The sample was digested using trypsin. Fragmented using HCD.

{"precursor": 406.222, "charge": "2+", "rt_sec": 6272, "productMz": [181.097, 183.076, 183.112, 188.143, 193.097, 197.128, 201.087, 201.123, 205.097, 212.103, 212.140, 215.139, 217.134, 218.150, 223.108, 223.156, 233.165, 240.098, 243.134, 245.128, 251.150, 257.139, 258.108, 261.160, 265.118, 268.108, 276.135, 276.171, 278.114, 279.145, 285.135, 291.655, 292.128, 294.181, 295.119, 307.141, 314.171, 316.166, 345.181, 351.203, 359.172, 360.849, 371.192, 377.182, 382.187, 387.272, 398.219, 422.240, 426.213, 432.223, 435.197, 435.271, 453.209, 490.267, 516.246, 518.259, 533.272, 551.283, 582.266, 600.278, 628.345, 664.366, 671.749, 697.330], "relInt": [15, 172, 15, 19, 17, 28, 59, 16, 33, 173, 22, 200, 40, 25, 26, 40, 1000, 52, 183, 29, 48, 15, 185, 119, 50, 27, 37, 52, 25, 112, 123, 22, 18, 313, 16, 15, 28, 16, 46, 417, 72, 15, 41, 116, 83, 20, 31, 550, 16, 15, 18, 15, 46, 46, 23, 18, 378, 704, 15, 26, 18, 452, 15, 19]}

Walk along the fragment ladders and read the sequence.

For the precursor at m/z 406.222 in charge state 2+, the neutral mass is 810.429 Da.

y series from the C-terminal end, starting value H2O + H+ (19.018):
y2 294.181: +275.163 = possibly F + K
y3 351.203: +57.022 = G
y4 422.240: +71.037 = A
y5 551.283: +129.043 = E
y6 664.366: +113.083 = L/I
End of the y ladder to MH+: 147.07 = F

b series read N-terminus first; origin at a proton (1.007):
b2 261.160: +260.153 = possibly F + L/I
b 518.259: +257.099 = possibly A + W, or E + Q
Step from the final b ion to the whole peptide (MH+ - H2O): 275.17 = possibly F + K

Putting the steps together: FLEAG{275.163}. This is not a full sequence. Leu and Ile weigh the same, so both are written L.

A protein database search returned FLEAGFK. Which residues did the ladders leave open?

275.163 Da is FK, whose residues add up to 275.163.
Total: 810.428 Da calculated, 810.429 Da from the precursor.

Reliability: 98%
Peaks accounted for:
mz,ion
294.181,y2
351.203,y3
422.240,y4
551.283,y5
664.366,y6
261.160,b2
518.259,b5
276.171,y2-18
533.272,y5-18
233.165,a2
490.267,a5
183.076,internal EA-18
201.087,internal EA
205.097,internal GF
215.139,internal LE-28
240.098,internal EAG-18
243.134,internal LE
258.108,internal EAG
276.135,internal AGF
314.171,internal LEA
371.192,internal LEAG